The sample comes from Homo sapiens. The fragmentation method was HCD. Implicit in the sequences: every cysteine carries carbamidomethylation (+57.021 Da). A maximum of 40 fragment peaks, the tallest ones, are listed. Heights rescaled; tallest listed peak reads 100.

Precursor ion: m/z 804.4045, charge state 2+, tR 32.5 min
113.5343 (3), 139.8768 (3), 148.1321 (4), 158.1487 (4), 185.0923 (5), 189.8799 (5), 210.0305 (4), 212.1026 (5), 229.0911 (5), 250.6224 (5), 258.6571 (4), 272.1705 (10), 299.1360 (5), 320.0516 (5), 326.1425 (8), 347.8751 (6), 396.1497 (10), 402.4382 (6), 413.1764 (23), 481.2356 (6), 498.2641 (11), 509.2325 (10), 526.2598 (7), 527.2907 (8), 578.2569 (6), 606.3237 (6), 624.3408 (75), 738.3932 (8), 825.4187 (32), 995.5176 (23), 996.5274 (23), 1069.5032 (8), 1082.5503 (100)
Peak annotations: 272.1705 (y2), 527.2907 (y5), 624.3408 (y6), 738.3932 (y7), 825.4187 (y8), 995.5176 (y10), 498.2641 (y10 2+), 1082.5503 (y11), 185.0923 (b2), 299.1360 (b3), 413.1764 (b4), 526.2598 (b5), 396.1497 (b4-NH3), 509.2325 (b5-NH3), 212.1026 (int PN), 229.0911 (int NN), 326.1425 (int PNN), 996.5274 (y10 isotope)
Candidate: SPNNISGISNPPGTPR - confident, 99%
Formula: C67H110N22O24
Monoisotopic mass: 1606.8063 Da
Intensity explained: 83%
Source protein: Single-stranded DNA-binding protein 3 (SSBP3, Q9BWW4)
Residues: 347-362
Species: Homo sapiens
Observed mass: 1606.794 Da